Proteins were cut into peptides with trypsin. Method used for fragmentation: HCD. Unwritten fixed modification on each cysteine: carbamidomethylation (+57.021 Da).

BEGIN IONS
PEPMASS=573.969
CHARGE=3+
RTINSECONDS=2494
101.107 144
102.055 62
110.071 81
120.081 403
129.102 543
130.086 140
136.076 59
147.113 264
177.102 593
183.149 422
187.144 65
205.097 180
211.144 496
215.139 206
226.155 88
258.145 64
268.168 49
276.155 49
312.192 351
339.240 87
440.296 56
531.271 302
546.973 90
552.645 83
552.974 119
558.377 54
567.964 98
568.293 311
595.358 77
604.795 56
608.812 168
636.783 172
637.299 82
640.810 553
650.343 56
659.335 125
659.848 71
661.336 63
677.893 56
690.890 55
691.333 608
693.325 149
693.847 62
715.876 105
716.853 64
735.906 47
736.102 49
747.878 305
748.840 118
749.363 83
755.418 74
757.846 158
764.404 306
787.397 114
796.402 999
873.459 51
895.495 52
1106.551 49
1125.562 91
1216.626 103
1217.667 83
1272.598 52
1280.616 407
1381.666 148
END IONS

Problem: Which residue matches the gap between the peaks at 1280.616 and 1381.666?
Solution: Subtraction gives 101.050, which matches the residue mass of threonine (T) (101.048).

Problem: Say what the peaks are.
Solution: {"y1": 147.11, "y2": 276.16, "y9": 1280.62, "y9++": 640.81, "y10": 1381.67, "y10++": 691.33, "y11++": 747.88, "y12++": 796.40, "y12+++": 531.27, "b2": 226.16, "b3": 339.24, "b12++": 787.40, "y1-H2O": 129.10, "y1-NH3": 130.09, "y2-H2O": 258.15, "y9-CH4SO++": 608.81, "y10-CH4SO++": 659.34, "y11-CH4SO++": 715.88, "y12-CH4SO++": 764.40, "a1": 101.11, "precursor-H2O+++": 567.96, "precursor-NH3+++": 568.29, "internal PL-CO": 183.15, "internal LT-CO": 187.14, "internal PL": 211.14, "internal LT": 215.14, "internal PLT": 312.19, "imm. E": 102.06, "imm. F": 120.08, "imm. Y": 136.08}

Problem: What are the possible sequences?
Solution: KPLTPYFRFFM(ox)EK, 0.99